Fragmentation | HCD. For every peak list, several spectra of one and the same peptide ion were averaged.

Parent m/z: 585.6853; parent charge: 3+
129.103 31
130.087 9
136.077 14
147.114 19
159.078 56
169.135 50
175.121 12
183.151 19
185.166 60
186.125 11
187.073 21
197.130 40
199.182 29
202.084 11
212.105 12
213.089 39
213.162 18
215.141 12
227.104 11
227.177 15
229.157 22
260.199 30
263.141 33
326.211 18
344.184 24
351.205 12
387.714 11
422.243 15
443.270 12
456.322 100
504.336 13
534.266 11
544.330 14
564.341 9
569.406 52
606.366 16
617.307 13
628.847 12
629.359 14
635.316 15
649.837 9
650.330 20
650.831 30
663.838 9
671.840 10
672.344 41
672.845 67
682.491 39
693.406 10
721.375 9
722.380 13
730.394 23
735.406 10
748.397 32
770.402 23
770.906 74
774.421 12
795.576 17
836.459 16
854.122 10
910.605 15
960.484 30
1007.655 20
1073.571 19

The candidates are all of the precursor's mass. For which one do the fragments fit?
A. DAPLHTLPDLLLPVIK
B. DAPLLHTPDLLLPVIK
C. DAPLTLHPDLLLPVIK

DAPLHTLPDLLLPVIK, listed as A.

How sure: almost certain, 99%
Peak labels:
y4	456.322
a2	159.078
y5	569.406
y6	682.491
b7	748.397
y1-H2O	129.103
y2	260.199
b9	960.484
b7-H2O	730.394
b2	187.073
y9	1007.655
y1	147.114
b10	1073.571
y7	795.576
b6	635.316
y8	910.605
b6-H2O	617.307
y9(2+)	504.336
b5	534.266
y1-NH3	130.087